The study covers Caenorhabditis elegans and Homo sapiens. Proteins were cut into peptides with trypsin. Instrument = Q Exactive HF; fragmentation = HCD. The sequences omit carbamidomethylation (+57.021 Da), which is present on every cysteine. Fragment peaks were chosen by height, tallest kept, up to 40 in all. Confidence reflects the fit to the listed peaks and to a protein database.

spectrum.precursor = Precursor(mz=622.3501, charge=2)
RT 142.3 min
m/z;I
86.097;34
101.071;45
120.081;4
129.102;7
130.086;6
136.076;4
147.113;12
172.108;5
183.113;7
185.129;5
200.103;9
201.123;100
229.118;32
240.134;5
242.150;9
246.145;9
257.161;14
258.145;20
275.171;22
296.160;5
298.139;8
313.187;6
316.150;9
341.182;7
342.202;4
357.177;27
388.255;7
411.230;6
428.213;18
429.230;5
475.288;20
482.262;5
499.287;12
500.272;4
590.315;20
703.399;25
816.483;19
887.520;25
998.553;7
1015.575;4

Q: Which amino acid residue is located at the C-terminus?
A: It is lysine (K).

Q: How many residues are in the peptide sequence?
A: Its length is 11 residues.

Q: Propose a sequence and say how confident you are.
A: {"DLQALLDSIQK": "confident"}

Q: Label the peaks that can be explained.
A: 86.097 imm(L/I); 101.071 imm(Q); 129.102 y1-H2O; 130.086 y1-NH3; 147.113 y1; 172.108 int QA-CO; 185.129 int AL; 200.103 int QA; 201.123 a2; 229.118 b2; 242.150 int LQ; 257.161 y2-H2O; 258.145 y2-NH3; 275.171 y2; 298.139 int LDS-H2O; 313.187 int LQA; 316.150 int LDS; 342.202 int LLD; 357.177 b3; 388.255 y3; 428.213 b4; 475.288 y4; 499.287 y9-H2O++; 590.315 y5; 703.399 y6; 816.483 y7; 887.520 y8; 998.553 y9-NH3; 1015.575 y9

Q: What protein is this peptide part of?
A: CUB domain-containing protein (CELE_H34I24.2, O76672, Caenorhabditis elegans), residues 190 to 200.

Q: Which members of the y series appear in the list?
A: y1, y2, y3, y4, y5, y6, y7, y8 and y9.